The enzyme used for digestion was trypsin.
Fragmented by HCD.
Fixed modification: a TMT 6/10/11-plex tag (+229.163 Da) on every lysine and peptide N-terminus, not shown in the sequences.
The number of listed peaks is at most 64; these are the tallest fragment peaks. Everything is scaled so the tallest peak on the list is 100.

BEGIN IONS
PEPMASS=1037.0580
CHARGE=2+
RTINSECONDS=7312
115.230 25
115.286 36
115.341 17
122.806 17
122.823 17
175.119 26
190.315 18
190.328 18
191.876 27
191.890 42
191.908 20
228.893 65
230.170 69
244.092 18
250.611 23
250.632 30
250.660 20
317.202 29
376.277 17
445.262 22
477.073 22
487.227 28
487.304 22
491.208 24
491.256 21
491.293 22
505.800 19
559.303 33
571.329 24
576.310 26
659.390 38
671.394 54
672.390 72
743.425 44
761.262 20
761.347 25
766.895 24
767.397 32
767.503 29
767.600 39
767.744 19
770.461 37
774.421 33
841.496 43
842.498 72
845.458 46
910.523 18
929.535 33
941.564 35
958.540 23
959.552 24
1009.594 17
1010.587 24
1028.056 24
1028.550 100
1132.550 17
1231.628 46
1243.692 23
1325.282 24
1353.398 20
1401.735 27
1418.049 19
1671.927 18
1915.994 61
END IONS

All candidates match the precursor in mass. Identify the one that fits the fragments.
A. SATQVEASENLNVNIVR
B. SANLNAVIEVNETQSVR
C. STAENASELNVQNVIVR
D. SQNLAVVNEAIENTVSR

The answer is SQNLAVVNEAIENTVSR, option D.

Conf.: near certain
Assignments:
175.119	y1
230.170	intact tag
317.202	b1
445.262	b2
559.303	b3
576.310	y5
672.390	b4
743.425	b5
842.498	b6
941.564	b7
1028.056	precursor-H2O^2
1028.550	precursor-NH3^2
1132.550	y10
1231.628	y11
1401.735	y13